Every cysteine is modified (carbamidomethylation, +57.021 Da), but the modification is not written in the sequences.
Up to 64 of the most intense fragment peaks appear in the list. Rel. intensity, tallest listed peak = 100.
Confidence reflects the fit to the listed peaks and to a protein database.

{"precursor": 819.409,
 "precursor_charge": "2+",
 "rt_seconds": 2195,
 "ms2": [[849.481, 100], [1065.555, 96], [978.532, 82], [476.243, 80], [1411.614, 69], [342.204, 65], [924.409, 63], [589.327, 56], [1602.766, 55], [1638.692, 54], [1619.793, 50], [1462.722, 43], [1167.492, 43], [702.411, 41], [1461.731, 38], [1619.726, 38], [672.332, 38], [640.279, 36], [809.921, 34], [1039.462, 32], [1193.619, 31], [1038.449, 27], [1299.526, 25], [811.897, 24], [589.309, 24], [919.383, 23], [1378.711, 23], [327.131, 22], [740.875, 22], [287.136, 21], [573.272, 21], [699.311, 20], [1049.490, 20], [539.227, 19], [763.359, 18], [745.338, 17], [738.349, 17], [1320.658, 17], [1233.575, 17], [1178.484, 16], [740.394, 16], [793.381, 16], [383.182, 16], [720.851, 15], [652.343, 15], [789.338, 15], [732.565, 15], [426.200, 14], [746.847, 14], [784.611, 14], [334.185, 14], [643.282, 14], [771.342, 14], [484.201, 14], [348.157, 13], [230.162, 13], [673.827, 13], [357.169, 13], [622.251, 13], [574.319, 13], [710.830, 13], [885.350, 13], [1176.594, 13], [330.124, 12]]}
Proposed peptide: GTTGQQSEFIINNTK, 99%
Chemical formula: C69H112N20O26
Monoisotopic mass: 1636.8057 Da
Cleavages seen: 8 of 14
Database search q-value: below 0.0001
Observed mass: 1636.803 Da
Order not shown by the fragments: G1-T3, G4-Q5, N12-K15
Labelled peaks: 849.481 y7; 1065.555 y9; 978.532 y8; 476.243 y4; 589.327 y5; 1462.722 y13-17; 702.411 y6; 1461.731 y13-18; 1193.619 y10; 919.383 b9-17; 1378.711 y12; 287.136 internal TGQ; 573.272 b6; 1049.490 b10; 652.343 y11-18(2+); 789.338 b8; 771.342 b8-18; 1176.594 y10-17
Probable co-eluting peptide: VELMENGEVCSSASK, charge 2, m/z 820.37; its peaks: 342.204 b3; 738.349 y7; 924.409 y9; 1038.449 y10; 1167.492 y11; 1411.614 y13

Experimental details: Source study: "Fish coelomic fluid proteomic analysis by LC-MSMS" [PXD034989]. Proteins were subjected to digestion with trypsin. For these measurements the instrument was timsTOF Pro.